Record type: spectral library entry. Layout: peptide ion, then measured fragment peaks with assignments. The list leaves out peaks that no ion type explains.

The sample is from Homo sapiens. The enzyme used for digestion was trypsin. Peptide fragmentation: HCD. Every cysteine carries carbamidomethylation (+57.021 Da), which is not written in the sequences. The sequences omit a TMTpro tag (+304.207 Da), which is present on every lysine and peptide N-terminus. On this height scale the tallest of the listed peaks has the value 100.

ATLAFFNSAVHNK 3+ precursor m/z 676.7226
110.071 67 imm(H)
120.081 100 imm(F)
237.135 6 internal VH
252.109 8 internal HN
262.118 7 internal FN
305.216 19 intact tag
351.715 26 y(3)++
376.253 12 b(1)+
451.321 50 y(1)+
477.300 15 b(2)+
565.364 59 y(2)+
590.384 29 b(3)+
661.421 78 b(4)+
702.422 42 y(3)+
780.495 7 a(5)+
801.490 12 y(4)+
808.488 72 b(5)+
872.530 5 y(5)+
955.557 16 b(6)+
1069.598 8 b(7)+
1156.632 6 b(8)+
1227.668 7 b(9)+
1326.736 6 b(10)+
How sure: high, 99%